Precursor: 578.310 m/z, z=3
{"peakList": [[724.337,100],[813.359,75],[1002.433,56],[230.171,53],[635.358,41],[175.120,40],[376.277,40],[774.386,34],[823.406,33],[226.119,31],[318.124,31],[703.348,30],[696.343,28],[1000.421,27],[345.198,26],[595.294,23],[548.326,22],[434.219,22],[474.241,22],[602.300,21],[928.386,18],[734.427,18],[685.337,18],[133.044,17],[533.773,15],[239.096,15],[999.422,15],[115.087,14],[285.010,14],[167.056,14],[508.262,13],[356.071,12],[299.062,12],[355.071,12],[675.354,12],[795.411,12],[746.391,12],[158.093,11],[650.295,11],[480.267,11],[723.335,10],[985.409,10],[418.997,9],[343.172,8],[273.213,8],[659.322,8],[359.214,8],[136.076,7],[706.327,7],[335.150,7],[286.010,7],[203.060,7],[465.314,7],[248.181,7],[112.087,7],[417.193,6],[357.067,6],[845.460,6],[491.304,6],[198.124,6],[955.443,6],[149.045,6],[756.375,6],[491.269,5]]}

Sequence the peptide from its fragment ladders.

The neutral mass of the precursor (m/z 578.310, 3+) is 1731.908 Da.

Series: y; read from: C-terminus; start: water plus a proton (19.018):
y1 376.277: +357.259 = K(+229.16)
y2 491.304: +115.027 = D
y3 548.326: +57.022 = G
y4 635.358: +87.032 = S
y5 734.427: +99.069 = V
Intact peptide (MH+) less the final y ion: 998.49 = a gap of unknown composition

b series | from N-terminus | start H+ (1.007):
b1 359.214: +358.207 = E with the terminal +229.16
b2 474.241: +115.027 = maybe D
b3 602.300: +128.059 = Q
b4 703.348: +101.048 = T
b5 774.386: +71.038 = A

Given the precursor mass, the b ion at 774.386 and the y ion at 734.427 break bonds that are 225.11 apart: a gap that may be P + Q (this step gives no order)

The steps fix [+229.1629]-E<115.027>QTA<225.11>VSGDK[+229.1629], where a mass stands for residues that they leave open.

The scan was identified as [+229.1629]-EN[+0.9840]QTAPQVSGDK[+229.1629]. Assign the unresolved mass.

- N[+0.9840]: calculated 115.027, observed 115.027
- PQ: calculated 225.111, observed 225.11
The whole peptide comes to 1731.904 Da, against 1731.908 measured.

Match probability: 98%
Peaks accounted for:
cleaved tag: 230.171
y4: 635.358
y1: 376.277
b5: 774.386
b4: 703.348
y3: 548.326
b2: 474.241
b3: 602.300
y5: 734.427
b4-H2O: 685.337
a4: 675.354
a5: 746.391
b1: 359.214
y6-NH3: 845.460
y2: 491.304
b5-H2O: 756.375